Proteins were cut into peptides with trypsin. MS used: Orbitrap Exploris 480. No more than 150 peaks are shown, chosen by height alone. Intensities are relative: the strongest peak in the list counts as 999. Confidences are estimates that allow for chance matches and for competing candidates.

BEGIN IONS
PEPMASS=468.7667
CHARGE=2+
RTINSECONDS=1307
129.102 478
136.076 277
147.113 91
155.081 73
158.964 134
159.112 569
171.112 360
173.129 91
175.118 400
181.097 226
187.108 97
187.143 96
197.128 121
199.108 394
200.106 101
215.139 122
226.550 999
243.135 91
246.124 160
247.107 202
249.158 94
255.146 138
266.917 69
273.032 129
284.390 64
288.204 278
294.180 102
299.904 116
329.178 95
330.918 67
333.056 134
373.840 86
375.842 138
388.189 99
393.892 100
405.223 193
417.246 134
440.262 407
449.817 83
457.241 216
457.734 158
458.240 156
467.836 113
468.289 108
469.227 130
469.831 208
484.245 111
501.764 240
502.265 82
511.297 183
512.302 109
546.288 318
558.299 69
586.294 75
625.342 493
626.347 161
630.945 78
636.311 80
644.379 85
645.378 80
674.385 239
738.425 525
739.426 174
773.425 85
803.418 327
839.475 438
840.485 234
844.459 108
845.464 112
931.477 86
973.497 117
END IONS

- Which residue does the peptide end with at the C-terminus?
  R = arginine.

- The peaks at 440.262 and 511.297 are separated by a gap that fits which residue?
  The residue mass of alanine (A) is 71.037, which matches the gap of 71.035.

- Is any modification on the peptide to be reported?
  None to report.

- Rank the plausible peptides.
  PTINAPAPR
Chance of being right: 0.99
Could also be: none close

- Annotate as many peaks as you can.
  171.11 is a2 | 175.12 is y1 | 181.10 is b2-H2O | 199.11 is b2 | 255.15 is y2-NH3 | 294.18 is b3-H2O | 440.26 is y4 | 511.30 is y5 | 512.30 is y5 M+1 | 625.34 is y6 | 626.35 is y6 M+1 | 738.43 is y7 | 739.43 is y7 M+1 | 839.48 is y8 | 840.49 is y8 M+1

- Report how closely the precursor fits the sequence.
  Theoretical m/z = 468.7667, thus error = 0.0 ppm.

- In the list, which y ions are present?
  y1, y4, y5, y6, y7 and y8.

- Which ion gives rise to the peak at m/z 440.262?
  Peak at m/z 440.262, assigned y4: the last 4 residues (PAPR), charge 1+.